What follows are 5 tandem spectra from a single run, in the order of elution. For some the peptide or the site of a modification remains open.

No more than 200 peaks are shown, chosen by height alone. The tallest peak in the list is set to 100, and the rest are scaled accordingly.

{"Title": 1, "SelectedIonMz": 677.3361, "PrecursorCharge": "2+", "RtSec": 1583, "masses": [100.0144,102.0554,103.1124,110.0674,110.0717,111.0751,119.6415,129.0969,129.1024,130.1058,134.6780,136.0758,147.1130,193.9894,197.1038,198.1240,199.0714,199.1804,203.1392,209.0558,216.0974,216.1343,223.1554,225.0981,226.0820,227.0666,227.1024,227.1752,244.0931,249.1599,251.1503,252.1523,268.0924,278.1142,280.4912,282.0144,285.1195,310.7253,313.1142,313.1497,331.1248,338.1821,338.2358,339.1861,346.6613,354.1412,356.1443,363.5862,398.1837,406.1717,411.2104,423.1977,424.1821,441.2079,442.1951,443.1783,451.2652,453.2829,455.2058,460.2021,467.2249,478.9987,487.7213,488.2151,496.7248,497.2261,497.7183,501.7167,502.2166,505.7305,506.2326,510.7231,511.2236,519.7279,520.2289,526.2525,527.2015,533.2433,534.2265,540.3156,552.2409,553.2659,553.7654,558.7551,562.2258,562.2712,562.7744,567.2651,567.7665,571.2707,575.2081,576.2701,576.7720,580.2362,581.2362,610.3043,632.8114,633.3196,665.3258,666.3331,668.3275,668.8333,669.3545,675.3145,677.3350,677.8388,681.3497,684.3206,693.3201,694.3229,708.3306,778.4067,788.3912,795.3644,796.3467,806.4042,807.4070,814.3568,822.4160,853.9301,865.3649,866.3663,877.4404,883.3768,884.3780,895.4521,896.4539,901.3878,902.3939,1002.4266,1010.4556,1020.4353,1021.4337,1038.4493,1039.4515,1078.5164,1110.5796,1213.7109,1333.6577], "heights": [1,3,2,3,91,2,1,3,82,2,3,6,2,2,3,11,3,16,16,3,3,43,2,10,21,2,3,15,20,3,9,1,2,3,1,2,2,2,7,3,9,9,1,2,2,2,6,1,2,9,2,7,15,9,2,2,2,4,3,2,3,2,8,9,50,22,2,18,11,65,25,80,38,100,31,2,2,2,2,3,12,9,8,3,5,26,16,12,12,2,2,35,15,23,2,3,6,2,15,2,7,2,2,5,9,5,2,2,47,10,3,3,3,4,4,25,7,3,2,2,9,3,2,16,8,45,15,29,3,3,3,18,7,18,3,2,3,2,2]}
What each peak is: 102.0554 = a1, 110.0717 = immonium H, 111.0751 = immonium H isotope, 197.1038 = SH-CO internal, 198.1240 = SK-H2O internal, 199.1804 = LL-CO internal, 203.1392 = y2, 216.0974 = a2, 216.1343 = SK internal, 223.1554 = HL-CO internal, 225.0981 = SH internal, 226.0820 = b2-H2O, 227.0666 = b2-NH3, 227.1024 = PE internal, 227.1752 = LL internal, 244.0931 = b2, 251.1503 = HL internal, 252.1523 = HL internal isotope, 313.1142 = b3-H2O, 331.1248 = b3, 338.1821 = SHL internal, 339.1861 = SHL internal isotope, 354.1412 = ESH internal, 356.1443 = PEE internal, 441.2079 = b4-H2O, 442.1951 = b4-NH3, 443.1783 = PEES internal, 451.2652 = SHLL internal, 453.2829 = y4, 467.2249 = ESHL internal, 510.7231 = b9-H2O++, 511.2236 = b9-H2O++ isotope, 519.7279 = b9++, 520.2289 = b9++ isotope, 540.3156 = y5, 567.2651 = b10-H2O++, 567.7665 = b10-H2O++ isotope, 576.2701 = b10++, 576.7720 = b10++ isotope, 580.2362 = PEESH internal, 581.2362 = PEESH internal isotope, 632.8114 = b11++, 668.3275 = p-H2O++, 668.8333 = p-H2O++ isotope, 669.3545 = y6, 677.3350 = p++, 677.8388 = p++ isotope, 693.3201 = PEESHL internal, 694.3229 = PEESHL internal isotope, 796.3467 = b7-H2O, 814.3568 = b7, 877.4404 = y8-H2O, 883.3768 = b8-H2O, 884.3780 = b8-H2O isotope, 895.4521 = y8, 896.4539 = y8 isotope, 901.3878 = b8, 902.3939 = b8 isotope, 1010.4556 = a9, 1020.4353 = b9-H2O, 1021.4337 = b9-H2O isotope, 1038.4493 = b9, 1039.4515 = b9 isotope, 1110.5796 = y10
Best match: ENSKPEESHLLA (prob. 0.99)
Mods: none
Theoretical neutral mass: 1352.6572 Da

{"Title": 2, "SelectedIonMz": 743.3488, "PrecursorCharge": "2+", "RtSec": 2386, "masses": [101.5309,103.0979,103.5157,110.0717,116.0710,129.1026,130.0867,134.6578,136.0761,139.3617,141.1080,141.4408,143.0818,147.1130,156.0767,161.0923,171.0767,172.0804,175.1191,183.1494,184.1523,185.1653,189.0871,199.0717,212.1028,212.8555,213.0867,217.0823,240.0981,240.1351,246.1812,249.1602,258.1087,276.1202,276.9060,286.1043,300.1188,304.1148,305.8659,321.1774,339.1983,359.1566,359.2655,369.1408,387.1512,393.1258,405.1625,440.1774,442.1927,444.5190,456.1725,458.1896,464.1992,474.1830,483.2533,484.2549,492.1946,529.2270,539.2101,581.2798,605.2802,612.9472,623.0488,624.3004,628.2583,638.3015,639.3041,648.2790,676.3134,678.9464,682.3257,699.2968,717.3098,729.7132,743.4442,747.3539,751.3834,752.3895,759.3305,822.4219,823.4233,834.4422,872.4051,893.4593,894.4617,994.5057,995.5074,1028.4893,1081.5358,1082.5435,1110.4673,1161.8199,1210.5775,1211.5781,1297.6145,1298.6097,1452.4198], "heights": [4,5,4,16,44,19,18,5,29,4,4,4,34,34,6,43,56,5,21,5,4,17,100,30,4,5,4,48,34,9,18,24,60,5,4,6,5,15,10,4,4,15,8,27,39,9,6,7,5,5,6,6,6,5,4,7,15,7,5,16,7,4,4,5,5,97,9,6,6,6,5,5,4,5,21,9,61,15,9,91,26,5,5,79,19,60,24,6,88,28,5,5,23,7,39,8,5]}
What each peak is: 129.1026 = y1-H2O, 130.0867 = y1-NH3, 143.0818 = AA internal, 147.1130 = y1, 161.0923 = a2, 171.0767 = b2-H2O, 172.0804 = b2-H2O isotope, 189.0871 = b2, 199.0717 = SE-H2O internal, 217.0823 = SE internal, 246.1812 = y2, 258.1087 = b3-H2O, 276.1202 = b3, 286.1043 = SES-H2O internal, 304.1148 = SES internal, 359.2655 = y3, 387.1512 = b4-H2O, 393.1258 = LGC[+119.0041] internal, 405.1625 = b4, 464.1992 = a5, 474.1830 = b5-H2O, 492.1946 = b5, 581.2798 = y4, 638.3015 = y5, 639.3041 = y5 isotope, 717.3098 = b8-H2O, 751.3834 = y6, 752.3895 = y6 isotope, 822.4219 = y7, 823.4233 = y7 isotope, 893.4593 = y8, 894.4617 = y8 isotope, 994.5057 = y9, 995.5074 = y9 isotope, 1081.5358 = y10, 1082.5435 = y10 isotope, 1210.5775 = y11, 1211.5781 = y11 isotope, 1297.6145 = y12, 1298.6097 = y12 isotope
Best match: STSESTAALGC[+119.0041]LVK (prob. 0.40)

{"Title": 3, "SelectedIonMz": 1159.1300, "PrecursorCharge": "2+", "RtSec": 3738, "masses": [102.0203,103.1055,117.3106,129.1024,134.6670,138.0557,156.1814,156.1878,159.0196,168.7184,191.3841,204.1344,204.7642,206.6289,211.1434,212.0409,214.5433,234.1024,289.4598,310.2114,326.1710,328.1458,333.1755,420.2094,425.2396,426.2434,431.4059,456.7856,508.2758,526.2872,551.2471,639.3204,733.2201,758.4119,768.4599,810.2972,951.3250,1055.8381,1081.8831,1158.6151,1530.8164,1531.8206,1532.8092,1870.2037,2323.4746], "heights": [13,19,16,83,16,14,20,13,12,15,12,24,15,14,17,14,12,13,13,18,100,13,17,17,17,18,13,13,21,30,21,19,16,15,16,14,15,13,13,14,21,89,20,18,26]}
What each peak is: 129.1024 = y1-H2O, 204.1344 = y2, 310.2114 = PLV internal, 326.1710 = b3, 333.1755 = y3, 420.2094 = y4, 425.2396 = b4, 508.2758 = b5-H2O, 526.2872 = b5, 551.2471 = y5, 639.3204 = b6-H2O, 1530.8164 = y15, 1531.8206 = y15 isotope
Best match: DPLVTMKPGTGTLIINIMSEGK with an M+2 precursor (prob. 0.85)
Mods: none
Theoretical neutral mass: 2314.2276 Da

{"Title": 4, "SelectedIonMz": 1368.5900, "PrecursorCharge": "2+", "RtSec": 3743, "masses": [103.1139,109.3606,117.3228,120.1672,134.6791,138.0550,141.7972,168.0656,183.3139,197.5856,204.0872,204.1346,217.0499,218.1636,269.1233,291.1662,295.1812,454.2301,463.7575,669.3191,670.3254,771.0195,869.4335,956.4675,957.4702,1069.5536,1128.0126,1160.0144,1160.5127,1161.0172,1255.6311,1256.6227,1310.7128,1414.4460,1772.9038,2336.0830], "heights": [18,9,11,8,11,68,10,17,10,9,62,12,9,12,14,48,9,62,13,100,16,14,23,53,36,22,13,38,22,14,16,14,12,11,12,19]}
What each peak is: 204.1346 = y2, 269.1233 = PGN internal, 291.1662 = y3, 454.2301 = y4, 669.3191 = y6, 670.3254 = y6 isotope, 869.4335 = y8, 956.4675 = y9, 957.4702 = y9 isotope, 1069.5536 = y10, 1128.0126 = y20-CH4SO++, 1160.0144 = y20++, 1160.5127 = y20++ isotope, 1161.0172 = y20++ 2nd isotope, 1255.6311 = y11
Best match: EGETPGNFM(ox)EDEQWLSSISQYSGK with an M+1 precursor (prob. 0.55); or EGETP(ox)GNFMEDEQWLSSISQYSGK with an M+1 precursor (prob. 0.35)
The peaks do not settle the modification site.

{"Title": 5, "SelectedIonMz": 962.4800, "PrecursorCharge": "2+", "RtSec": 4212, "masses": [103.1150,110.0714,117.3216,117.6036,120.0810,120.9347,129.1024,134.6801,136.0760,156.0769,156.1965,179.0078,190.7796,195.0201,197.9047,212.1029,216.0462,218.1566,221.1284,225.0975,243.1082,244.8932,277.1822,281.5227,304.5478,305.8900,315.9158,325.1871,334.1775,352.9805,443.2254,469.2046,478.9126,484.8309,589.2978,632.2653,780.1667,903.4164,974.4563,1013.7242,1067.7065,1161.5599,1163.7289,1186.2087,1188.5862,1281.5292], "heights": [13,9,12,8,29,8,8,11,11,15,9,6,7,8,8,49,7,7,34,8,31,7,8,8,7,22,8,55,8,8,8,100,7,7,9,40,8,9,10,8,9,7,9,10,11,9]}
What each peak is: 110.0714 = immonium H, 120.0810 = immonium F, 136.0760 = immonium Y, 156.0769 = y1, 212.1029 = PN internal, 221.1284 = a2, 225.0975 = y2-H2O, 243.1082 = y2, 325.1871 = PNL internal, 334.1775 = GLY internal, 469.2046 = y4, 589.2978 = PNLYT internal, 632.2653 = y5, 903.4164 = y8, 974.4563 = y9, 1188.5862 = y11
Best match: TFPNLYTLATGLYPESH (prob. 0.90)
Mods: none
Theoretical neutral mass: 1922.9414 Da

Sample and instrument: The sample derives from Homo sapiens. Conditions of this sample: material: cerebrospinal fluid. Digested with trypsin. The instrument in this experiment was Q Exactive HF.